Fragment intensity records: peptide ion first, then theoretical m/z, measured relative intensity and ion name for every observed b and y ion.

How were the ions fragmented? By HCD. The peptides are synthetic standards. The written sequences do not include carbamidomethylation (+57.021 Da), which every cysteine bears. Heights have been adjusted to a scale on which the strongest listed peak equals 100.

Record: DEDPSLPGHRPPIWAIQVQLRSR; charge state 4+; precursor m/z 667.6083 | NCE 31
175.119(3) (y1);245.077(23) (b2);360.104(13) (b3);
457.157(2) (b4);521.975(2) (y13(3+));544.189(2) (b5);
638.703(5) (y16(3+));671.054(100) (y17(3+));708.748(6) (y18(3+));
733.933(2) (y12(2+));737.759(18) (y19(3+));770.110(92) (y20(3+));
782.460(4) (y13(2+));802.761(3) (b21(3+));808.452(28) (y21(3+))

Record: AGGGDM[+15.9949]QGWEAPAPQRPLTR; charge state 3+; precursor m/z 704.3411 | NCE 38
129.066(6) (b2);175.119(57) (y1);186.087(7) (b3);
243.109(4) (b4);358.136(5) (b5);434.262(15) (y7(2+));
486.303(28) (y4);518.307(59) (y9(2+));553.825(100) (y10(2+));
618.346(47) (y11(2+));711.386(39) (y12(2+));739.897(89) (y13(2+));
803.926(23) (y14(2+))

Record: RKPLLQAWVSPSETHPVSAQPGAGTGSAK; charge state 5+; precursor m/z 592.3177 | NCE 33
147.113(7) (y1);218.150(5) (y2);232.129(1) (y5(2+));
260.640(1) (y6(2+));285.203(2) (b2);296.158(1) (y7(2+));
304.716(1) (b5(2+));305.182(4) (y3);331.871(2) (b8(3+));
362.203(12) (y4);368.745(4) (b6(2+));373.196(100) (y9(2+));
382.256(1) (b3);393.905(1) (b10(3+));404.264(14) (b7(2+));
463.251(9) (y5);495.340(3) (b4);497.303(33) (b8(2+));
520.273(38) (y6);546.837(30) (b9(2+));561.276(1) (y18(3+));
577.649(2) (b15(3+));590.353(17) (b10(2+));591.310(23) (y7);
608.424(4) (b5);610.000(1) (b16(3+));643.023(2) (b17(3+));
648.331(40) (y8);672.034(4) (b18(3+));695.713(4) (b19(3+));
736.483(6) (b6);745.384(59) (y9);746.917(1) (b13(2+));
797.441(1) (b14(2+));807.520(9) (b7);865.970(3) (b15(2+));
964.031(1) (b17(2+));993.599(6) (b8);1043.066(3) (b19(2+));
1107.095(1) (b20(2+));1179.700(4) (b10)

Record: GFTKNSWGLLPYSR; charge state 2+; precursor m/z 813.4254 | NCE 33
175.119(10) (y1);205.097(19) (b2);262.151(8) (y2);
306.145(11) (b3);425.214(5) (y3);434.240(3) (b4);
522.267(100) (y4);548.283(14) (b5);635.351(34) (y5);
660.857(18) (y11(2+));711.380(11) (y12(2+));726.370(1) (b13(2+));
748.435(13) (y6);784.915(2) (y13(2+));805.457(82) (y7);
821.394(4) (b7);878.416(1) (b8);991.536(52) (y8);
1078.568(67) (y9);1104.584(7) (b10);1192.611(95) (y10);
1201.636(1) (b11);1320.706(13) (y11);1364.700(1) (b12);
1421.754(5) (y12)

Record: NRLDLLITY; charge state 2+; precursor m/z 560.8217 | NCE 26
182.081(32) (y1);271.151(1) (b2);283.129(73) (y2);
363.219(5) (b6(2+));396.213(4) (y3);419.761(5) (b7(2+));
470.285(19) (b8(2+));499.262(3) (b4);509.297(1) (y4);
612.346(10) (b5);725.430(54) (b6);838.515(100) (b7);
939.562(20) (b8)

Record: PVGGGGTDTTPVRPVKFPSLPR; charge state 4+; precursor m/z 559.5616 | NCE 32
175.119(3) (y1);197.128(28) (b2);254.150(7) (b3);
272.172(4) (y2);285.174(49) (y5(2+));311.171(3) (b4);
358.708(12) (y6(2+));385.256(3) (y3);422.756(1) (y7(2+));
425.214(3) (b6);464.954(7) (y12(3+));472.288(18) (y4);
472.290(18) (y8(2+));498.637(2) (y13(3+));520.816(1) (y9(2+));
526.262(4) (b7);532.319(2) (y14(3+));556.302(4) (b17(3+));
569.341(72) (y5);598.867(3) (y10(2+));604.344(2) (y16(3+));
623.351(2) (y17(3+));641.289(13) (b8);642.358(3) (y18(3+));
648.401(3) (y11(2+));655.358(3) (b20(3+));661.365(4) (y19(3+));
680.373(17) (y20(3+));696.367(3) (b15(2+));696.927(100) (y12(2+));
713.395(5) (y21(3+));716.409(10) (y6);747.451(24) (y13(2+));
760.415(11) (b16(2+));797.975(20) (y14(2+));833.949(4) (b17(2+));
843.384(1) (b10);844.504(2) (y7);855.489(21) (y15(2+));
906.012(7) (y16(2+));934.523(5) (y17(2+));963.034(2) (y18(2+));
991.545(3) (y19(2+));1020.055(6) (y20(2+));1040.625(3) (y9);
1195.607(2) (b13)

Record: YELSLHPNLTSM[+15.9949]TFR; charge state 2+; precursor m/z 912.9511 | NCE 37
175.119(19) (y1);293.113(100) (b2);322.187(16) (y2);
406.197(31) (b3);423.235(5) (y3);493.229(23) (b4);
541.769(3) (y9(2+));606.313(6) (b5);610.298(3) (y10(2+));
657.302(3) (y5);743.372(16) (b6);758.350(5) (y6);
954.468(4) (b8);985.477(6) (y8);1082.530(51) (y9);
1219.589(6) (y10)

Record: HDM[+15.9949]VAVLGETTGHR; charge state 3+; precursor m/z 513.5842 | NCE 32
156.593(1) (y2(2+));175.119(13) (y1);235.627(4) (y4(2+));
250.102(3) (b4(2+));253.093(6) (b2);285.621(35) (b5(2+));
286.151(9) (y5(2+));312.178(4) (y2);335.155(8) (b6(2+));
350.672(4) (y6(2+));369.199(22) (y3);379.183(13) (y7(2+));
391.697(4) (b7(2+));400.129(8) (b3);420.208(3) (b8(2+));
435.725(15) (y8(2+));470.247(32) (y4);484.729(1) (b9(2+));
499.197(38) (b4);535.253(3) (b10(2+));570.234(67) (b5);
571.295(41) (y5);669.302(92) (b6);700.337(21) (y6);
701.343(5) (y13(2+));757.359(100) (y7);782.387(10) (b7);
839.408(11) (b8);870.443(31) (y8);968.451(4) (b9);
969.511(7) (y9);1040.548(1) (y10)